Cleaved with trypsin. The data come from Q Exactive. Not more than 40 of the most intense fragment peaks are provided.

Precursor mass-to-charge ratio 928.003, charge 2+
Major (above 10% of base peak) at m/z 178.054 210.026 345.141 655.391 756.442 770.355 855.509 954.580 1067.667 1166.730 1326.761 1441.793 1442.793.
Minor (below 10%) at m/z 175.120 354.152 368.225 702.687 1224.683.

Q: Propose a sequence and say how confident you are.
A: ALTGADC[Carbamidomethyl]VLVVTPAQALR
Confidence in the match: good, 90%
Also possible: none in contention

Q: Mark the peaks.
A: 855.509 -> y8, 1067.667 -> y10, 954.580 -> y9, 756.442 -> y7, 655.391 -> y6, 1442.793 -> y13 M+1, 1441.793 -> y13, 1166.730 -> y11, 345.141 -> internal TGAD, 1326.761 -> y12, 770.355 -> b8-18, 175.120 -> y1

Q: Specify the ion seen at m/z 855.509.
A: m/z 855.509 is labelled y8, which refers to the last 8 residues (VTPAQALR), charge 1+.